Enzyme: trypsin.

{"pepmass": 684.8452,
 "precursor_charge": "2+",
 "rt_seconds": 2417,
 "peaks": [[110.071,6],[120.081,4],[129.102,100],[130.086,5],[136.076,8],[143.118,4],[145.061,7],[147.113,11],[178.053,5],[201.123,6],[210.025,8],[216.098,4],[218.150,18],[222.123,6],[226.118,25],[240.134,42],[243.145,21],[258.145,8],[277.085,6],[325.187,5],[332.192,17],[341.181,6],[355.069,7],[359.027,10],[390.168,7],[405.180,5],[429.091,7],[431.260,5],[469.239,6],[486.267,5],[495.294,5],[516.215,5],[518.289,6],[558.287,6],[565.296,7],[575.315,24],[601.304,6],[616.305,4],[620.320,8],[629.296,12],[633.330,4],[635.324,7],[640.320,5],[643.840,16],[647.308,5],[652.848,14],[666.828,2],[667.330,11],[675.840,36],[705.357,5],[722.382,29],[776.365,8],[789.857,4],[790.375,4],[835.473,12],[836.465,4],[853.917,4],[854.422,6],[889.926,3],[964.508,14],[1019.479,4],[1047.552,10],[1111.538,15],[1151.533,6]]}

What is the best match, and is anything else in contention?
EKM(ox)ELFGSVNKA
ID confidence: confident, 99%

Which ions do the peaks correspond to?
imm. F 120.081 | int. GS 145.061 | y2-NH3 201.123 | y2 218.150 | b2-H2O 240.134 | int. NK 243.145 | b2 258.145 | int. M(ox)E 277.085 | y3 332.192 | b3-CH4SO 341.181 | int. M(ox)EL 390.168 | b3 405.180 | y4 431.260 | b4-H2O 516.215 | y5 518.289 | y6-NH3 558.287 | y6 575.315 | y11²⁺ 620.320 | b5-H2O 629.296 | b11²⁺ 640.320 | b5 647.308 | precursor-CH4SO²⁺ 652.848 | precursor-H2O²⁺ 675.840 | y7-NH3 705.357 | y7 722.382 | b6-H2O 776.365 | y8 835.473 | y9 964.508 | b9-H2O 1019.479 | y10-CH4SO 1047.552 | y10 1111.538 | b10 1151.533

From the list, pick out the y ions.
y2, y3, y4, y5, y6, y7, y8, y9, y10 and y11.

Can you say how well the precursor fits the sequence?
That is an error of +0.3 ppm, since the calculated m/z is 684.8450.

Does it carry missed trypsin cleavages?
Yes: after K2 and K11 (2 in all).

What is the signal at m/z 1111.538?
The peak at m/z 1111.538 is assigned to y10, which represents the last 10 residues (MELFGSVNKA), charge 1+.